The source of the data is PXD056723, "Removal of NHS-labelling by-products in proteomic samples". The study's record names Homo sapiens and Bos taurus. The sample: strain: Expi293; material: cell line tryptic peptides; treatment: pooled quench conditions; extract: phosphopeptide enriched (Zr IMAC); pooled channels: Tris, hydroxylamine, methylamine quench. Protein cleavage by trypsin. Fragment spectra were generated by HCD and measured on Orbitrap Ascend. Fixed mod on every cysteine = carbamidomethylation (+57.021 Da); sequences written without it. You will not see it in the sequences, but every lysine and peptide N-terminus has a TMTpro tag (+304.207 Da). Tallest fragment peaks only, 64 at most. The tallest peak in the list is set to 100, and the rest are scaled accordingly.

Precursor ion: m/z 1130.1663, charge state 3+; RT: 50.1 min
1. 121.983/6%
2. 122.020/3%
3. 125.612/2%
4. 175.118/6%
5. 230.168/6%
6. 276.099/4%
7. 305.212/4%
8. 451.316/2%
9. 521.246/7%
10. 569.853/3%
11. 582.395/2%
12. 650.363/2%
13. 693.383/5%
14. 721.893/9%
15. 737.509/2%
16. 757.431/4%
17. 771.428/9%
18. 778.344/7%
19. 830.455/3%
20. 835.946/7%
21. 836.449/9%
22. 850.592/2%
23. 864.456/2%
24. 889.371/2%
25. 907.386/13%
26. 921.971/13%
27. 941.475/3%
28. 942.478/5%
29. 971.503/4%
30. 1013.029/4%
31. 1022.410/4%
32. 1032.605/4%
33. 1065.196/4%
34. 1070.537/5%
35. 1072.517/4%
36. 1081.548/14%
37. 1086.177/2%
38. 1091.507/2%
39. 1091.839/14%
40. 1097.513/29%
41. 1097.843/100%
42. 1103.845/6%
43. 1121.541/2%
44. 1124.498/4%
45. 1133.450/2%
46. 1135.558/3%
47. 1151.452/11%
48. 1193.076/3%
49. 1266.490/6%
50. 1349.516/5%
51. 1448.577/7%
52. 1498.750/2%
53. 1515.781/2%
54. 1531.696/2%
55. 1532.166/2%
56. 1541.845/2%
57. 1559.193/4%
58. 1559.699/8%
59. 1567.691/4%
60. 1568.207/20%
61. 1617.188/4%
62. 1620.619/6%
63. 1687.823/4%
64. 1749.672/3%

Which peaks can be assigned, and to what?
175.118 = y1; 305.212 = intact tag; 521.246 = y4; 569.853 = b5^2+; 693.383 = b7^2+; 721.893 = b8^2+; 737.509 = b1; 771.428 = b9^2+; 778.344 = y7; 835.946 = b10^2+; 836.449 = b10^2+ M+1; 850.592 = b2; 864.456 = b11^2+; 889.371 = y8-18; 907.386 = y8; 921.971 = b12^2+; 971.503 = b13^2+; 1013.029 = b14-98^2+; 1022.410 = y9; 1070.537 = b15-98^2+; 1097.513 = precursor-98^3+; 1097.843 = precursor-98^3+ M+1; 1124.498 = precursor-17^3+; 1133.450 = y10-18; 1151.452 = y10; 1266.490 = y11; 1349.516 = y12-98; 1448.577 = y13-98; 1541.845 = b9; 1620.619 = y15-98; 1749.672 = y16-98

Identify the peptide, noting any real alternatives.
{"KLSSNCSGVEGDVT[Phospho]DEDEGAEMSQR": "99%"}

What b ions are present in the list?
b1, b2, b5, b7, b8, b9, b10, b11, b12 and b13.

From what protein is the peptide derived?
Inactive phospholipase C-like protein 2 (PLCL2, Q9UPR0, Homo sapiens), residues 571 to 595.

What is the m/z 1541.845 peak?
That peak, m/z 1541.845, is b9: the first 9 residues (KLSSNCSGV), charge 1+.